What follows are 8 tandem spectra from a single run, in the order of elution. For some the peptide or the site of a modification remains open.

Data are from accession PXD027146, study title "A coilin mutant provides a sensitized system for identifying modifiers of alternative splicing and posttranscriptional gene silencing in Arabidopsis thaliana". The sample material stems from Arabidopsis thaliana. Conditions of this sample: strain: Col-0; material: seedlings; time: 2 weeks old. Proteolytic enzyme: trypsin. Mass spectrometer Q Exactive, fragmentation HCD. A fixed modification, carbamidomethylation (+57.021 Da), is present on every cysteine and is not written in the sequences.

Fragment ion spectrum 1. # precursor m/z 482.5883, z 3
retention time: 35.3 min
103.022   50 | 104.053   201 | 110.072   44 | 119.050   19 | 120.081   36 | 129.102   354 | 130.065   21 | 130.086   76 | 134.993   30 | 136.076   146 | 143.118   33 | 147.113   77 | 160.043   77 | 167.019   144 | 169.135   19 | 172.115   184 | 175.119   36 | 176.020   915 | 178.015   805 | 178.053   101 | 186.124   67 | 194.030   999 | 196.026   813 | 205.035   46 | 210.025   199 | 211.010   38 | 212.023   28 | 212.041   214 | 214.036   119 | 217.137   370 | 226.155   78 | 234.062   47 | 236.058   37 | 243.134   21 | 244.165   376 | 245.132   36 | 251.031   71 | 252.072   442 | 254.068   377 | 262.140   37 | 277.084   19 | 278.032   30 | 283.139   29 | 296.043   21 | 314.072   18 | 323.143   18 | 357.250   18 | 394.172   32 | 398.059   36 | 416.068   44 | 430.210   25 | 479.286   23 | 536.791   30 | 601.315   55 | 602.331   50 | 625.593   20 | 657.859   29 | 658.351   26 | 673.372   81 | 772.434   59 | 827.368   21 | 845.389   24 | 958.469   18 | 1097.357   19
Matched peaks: 104.05 [M immonium], 129.10 [y1-H2O+], 130.09 [y1-NH3+], 147.11 [y1+], 217.14 [a2+], 226.16 [y2-H2O+], 244.17 [y2+], 245.13 [b2+], 357.25 [y3+], 479.29 [y10++], 536.79 [y11++], 601.32 [y12++], 602.33 [y6+], 657.86 [y13++], 673.37 [y7+], 772.43 [y8+], 958.47 [b10+]
Best match: MIEDGKVAGGMIPK [99%]
Calculated mass: 1444.7418 Da | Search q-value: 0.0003 | Neutral mass: 1444.743 Da

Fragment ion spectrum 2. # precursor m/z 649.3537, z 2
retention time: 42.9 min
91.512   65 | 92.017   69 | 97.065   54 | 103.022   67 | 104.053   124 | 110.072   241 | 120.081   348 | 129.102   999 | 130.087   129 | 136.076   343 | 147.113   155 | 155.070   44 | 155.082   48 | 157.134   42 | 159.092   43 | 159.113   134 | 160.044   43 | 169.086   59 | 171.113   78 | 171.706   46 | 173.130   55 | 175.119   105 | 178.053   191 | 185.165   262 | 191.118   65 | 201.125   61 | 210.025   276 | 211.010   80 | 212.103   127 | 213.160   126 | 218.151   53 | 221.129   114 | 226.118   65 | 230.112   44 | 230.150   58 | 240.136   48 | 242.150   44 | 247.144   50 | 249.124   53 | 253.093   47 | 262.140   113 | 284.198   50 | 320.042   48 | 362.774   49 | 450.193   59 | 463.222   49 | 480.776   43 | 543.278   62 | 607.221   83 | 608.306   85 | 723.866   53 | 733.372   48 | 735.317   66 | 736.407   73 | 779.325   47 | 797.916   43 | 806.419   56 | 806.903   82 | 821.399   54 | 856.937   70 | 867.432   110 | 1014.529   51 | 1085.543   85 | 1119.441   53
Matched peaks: 104.05 [M immonium], 120.08 [F immonium], 129.10 [y1-H2O+], 130.09 [y1-NH3+], 147.11 [y1+], 185.17 [a2+], 201.13 [y2-NH3+], 213.16 [b2+], 218.15 [y2+], 284.20 [b3+], 543.28 [y9++], 608.31 [y5+], 736.41 [y6+], 1085.54 [y9+]
Best match: LVAFMKDFQAK [99%]
Calculated mass: 1296.6900 Da | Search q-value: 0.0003 | Neutral mass: 1296.693 Da

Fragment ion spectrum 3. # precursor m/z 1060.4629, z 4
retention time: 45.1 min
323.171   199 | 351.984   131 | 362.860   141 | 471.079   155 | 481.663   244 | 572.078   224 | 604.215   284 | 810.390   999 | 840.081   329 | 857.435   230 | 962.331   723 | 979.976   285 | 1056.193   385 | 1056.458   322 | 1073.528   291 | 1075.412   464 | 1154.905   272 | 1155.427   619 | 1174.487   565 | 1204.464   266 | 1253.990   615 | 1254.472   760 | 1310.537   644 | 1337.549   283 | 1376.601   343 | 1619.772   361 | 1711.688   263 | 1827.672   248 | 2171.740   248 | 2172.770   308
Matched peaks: 323.17 [int(PPQ)], 481.66 [b8++], 604.22 [b5+], 810.39 [y16++], 857.44 [y9+], 962.33 [b8+], 1056.19 [precursor-NH3++++], 1073.53 [y11+], 1075.41 [b9+], 1154.91 [b19++], 1174.49 [b10+], 1204.46 [b20++], 1253.99 [b21++], 1310.54 [b22++], 1337.55 [b11+], 1619.77 [y16+], 1711.69 [b14+], 2171.74 [b18+]
Best match: DRGCDENDIVYCVDDDDDHVVIPPQSHSEASNAAAQPK [90%]
Calculated mass: 4237.8189 Da | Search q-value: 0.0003 | Neutral mass: 4237.822 Da

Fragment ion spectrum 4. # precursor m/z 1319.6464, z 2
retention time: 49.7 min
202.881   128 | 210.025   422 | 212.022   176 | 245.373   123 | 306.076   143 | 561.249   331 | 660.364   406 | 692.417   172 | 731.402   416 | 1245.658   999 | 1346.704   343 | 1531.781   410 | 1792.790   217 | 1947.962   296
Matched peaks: 561.25 [b5+], 660.36 [y6+], 731.40 [y7+], 1245.66 [y12+], 1346.70 [y13+], 1531.78 [y15+]
Best match: (+42.01)-SSTKDMSTVQNATPFNGVAPSTTVR [90%]
Calculated mass: 2637.2704 Da | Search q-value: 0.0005 | Neutral mass: 2637.278 Da

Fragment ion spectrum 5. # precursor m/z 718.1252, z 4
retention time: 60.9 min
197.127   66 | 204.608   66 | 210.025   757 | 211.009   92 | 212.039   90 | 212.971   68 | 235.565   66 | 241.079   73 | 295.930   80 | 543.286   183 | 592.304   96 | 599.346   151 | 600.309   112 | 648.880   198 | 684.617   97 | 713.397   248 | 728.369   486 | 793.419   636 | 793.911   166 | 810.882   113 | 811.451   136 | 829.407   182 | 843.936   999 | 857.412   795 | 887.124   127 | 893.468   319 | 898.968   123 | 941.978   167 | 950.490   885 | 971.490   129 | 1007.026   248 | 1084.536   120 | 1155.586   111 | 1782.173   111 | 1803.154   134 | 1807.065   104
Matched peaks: 543.29 [b5+], 592.30 [b11++], 599.35 [y10++], 600.31 [b6+], 648.88 [y11++], 713.40 [y12++], 728.37 [b7+], 793.42 [y13++], 811.45 [y7-NH3+], 843.94 [y14++], 857.41 [b8+], 893.47 [y15++], 941.98 [y16-NH3++], 950.49 [y16++], 1007.03 [y17++], 1084.54 [b10+], 1155.59 [y20-NH3++]
Best match: GRDTLGQEINVTCEVQQLLGNNRVR [90%]
Calculated mass: 2868.4624 Da | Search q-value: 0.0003 | Neutral mass: 2868.472 Da

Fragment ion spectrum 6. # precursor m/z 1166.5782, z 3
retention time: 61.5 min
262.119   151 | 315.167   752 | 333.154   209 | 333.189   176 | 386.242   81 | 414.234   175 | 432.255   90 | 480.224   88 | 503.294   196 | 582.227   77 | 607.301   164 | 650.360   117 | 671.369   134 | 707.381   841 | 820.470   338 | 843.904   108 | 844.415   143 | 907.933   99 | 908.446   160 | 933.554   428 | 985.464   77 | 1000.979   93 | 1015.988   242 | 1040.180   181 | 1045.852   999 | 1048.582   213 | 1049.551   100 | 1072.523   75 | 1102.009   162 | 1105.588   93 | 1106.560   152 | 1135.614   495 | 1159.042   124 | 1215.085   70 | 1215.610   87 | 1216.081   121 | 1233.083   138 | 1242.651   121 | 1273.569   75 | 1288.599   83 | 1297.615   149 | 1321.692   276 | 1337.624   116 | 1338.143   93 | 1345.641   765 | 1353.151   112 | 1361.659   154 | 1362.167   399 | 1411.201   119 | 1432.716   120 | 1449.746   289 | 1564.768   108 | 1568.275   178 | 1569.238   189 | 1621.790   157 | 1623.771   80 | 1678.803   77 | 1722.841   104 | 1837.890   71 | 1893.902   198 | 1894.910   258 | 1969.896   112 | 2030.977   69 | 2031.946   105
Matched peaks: 315.17 [b3+], 386.24 [a4+], 414.23 [b4+], 671.37 [b6+], 843.90 [b16++], 907.93 [b17++], 1000.98 [b18++], 1102.01 [b20++], 1105.59 [b10+], 1215.09 [b22++], 1242.65 [b11+]
Best match: SQVVKEGYTIHGNTGDQWSDLLGFAVASRSFK [90%]
Calculated mass: 3496.7375 Da | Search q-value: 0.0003 | Neutral mass: 3496.713 Da

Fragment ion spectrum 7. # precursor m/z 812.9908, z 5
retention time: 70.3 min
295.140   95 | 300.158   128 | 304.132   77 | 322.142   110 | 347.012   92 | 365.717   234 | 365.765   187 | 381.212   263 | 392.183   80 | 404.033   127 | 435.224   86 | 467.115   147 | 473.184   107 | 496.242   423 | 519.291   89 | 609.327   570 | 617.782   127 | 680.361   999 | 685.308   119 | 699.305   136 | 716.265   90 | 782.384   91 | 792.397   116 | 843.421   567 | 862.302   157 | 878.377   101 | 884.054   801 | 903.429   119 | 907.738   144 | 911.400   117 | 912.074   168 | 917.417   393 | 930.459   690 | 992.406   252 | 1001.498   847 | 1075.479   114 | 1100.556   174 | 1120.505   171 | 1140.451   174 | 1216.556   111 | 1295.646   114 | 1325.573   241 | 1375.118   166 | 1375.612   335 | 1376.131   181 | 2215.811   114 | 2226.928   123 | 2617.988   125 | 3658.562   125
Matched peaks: 300.16 [int(AID)], 322.14 [int(ASY)], 381.21 [y3+], 392.18 [int(IDY)], 435.22 [int(SYAI)], 473.18 [int(PSQC)], 496.24 [y4+], 519.29 [int(NYIK)], 609.33 [y5+], 680.36 [y6+], 716.27 [int(PSQCEN)], 843.42 [y7+], 911.40 [b8-NH3+], 930.46 [y8+], 1001.50 [y9+], 1100.56 [y10+]
Best match: VIPSQCENYIKNYINGGQFDKDYDVVASYAIDYAK [60%]
Neutral mass: 4059.918 Da

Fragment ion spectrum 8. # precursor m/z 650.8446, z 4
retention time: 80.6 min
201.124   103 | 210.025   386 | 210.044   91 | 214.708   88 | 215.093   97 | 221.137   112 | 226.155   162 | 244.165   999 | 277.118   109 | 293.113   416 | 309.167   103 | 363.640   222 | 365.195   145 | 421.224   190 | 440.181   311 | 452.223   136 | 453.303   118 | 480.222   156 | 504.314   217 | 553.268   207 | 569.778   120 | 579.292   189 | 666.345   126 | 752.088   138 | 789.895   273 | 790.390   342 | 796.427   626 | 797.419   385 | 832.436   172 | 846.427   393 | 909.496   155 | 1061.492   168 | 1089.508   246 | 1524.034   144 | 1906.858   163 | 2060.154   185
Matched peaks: 226.16 [y2-H2O+], 244.17 [y2+], 440.18 [int(YEF)], 452.22 [a5+], 480.22 [b5+], 504.31 [y4+], 553.27 [int(IYEF)], 579.29 [b6+], 789.90 [b14++], 790.39 [b14++ isotope], 796.43 [y6+], 846.43 [b15++], 909.50 [y7+], 1089.51 [b10+]
Best match: GLDGHVMEHLKVFDIIYEFIPK [90%]
Calculated mass: 2599.3509 Da | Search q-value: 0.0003 | Neutral mass: 2599.349 Da